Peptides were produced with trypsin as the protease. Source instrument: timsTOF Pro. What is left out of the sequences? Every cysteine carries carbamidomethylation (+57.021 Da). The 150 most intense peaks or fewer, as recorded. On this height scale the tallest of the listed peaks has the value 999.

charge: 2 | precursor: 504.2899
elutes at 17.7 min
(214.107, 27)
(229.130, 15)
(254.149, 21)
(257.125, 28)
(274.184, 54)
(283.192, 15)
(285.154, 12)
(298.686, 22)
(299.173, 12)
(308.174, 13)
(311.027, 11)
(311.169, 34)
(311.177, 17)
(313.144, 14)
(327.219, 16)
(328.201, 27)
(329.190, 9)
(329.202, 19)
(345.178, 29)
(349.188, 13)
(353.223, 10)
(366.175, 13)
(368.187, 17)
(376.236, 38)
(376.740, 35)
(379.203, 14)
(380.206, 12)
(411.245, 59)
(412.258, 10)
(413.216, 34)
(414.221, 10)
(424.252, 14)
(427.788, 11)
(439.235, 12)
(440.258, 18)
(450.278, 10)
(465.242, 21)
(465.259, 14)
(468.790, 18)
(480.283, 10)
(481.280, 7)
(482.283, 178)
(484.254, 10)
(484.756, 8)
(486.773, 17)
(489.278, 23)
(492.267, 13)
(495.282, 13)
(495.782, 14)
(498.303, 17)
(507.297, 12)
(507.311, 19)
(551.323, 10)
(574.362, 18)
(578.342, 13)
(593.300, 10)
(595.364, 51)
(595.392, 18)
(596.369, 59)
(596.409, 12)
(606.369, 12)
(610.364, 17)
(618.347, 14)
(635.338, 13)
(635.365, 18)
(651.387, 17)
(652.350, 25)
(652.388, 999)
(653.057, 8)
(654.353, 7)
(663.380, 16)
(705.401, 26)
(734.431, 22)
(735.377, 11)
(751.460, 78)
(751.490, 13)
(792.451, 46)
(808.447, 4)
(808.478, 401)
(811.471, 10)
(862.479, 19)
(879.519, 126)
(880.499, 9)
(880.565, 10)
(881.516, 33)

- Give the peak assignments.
  274.184: y(2) +VR, 411.245: y(3) +H, 482.283: y(4) +A, 595.364: y(5) +L, 652.388: y(6) +G, 751.460: y(7) +V, 376.236: y(7)^2, 808.478: y(8) +G, 879.519: y(9) +A, 440.258: y(9)^2, 257.125: b(4), 413.216: b(6) +VG, 465.259: y(4)-NH3, 578.342: y(5)-NH3, 635.365: y(6)-NH3, 734.431: y(7)-NH3, 862.479: y(9)-NH3, 229.130: a(4), 495.282: precursor-H2O^2, 495.782: precursor-NH3^2, 285.154: internal AGVG, 299.173: internal AAGV, 308.174: internal AHV, 376.740: y(7)^2 iso1, 414.221: b(6) iso1

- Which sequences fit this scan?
  GAAGVGLAHVR 99%

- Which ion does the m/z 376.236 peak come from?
  The signal at m/z 376.236 corresponds to y(7)^2, namely the last 7 residues (VGLAHVR), charge 2+.

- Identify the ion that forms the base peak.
  The ion observed at m/z 652.388 is y(6). It represents the last 6 residues (GLAHVR), charge 1+.

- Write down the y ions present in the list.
  y2, y3, y4, y5, y6, y7, y8 and y9.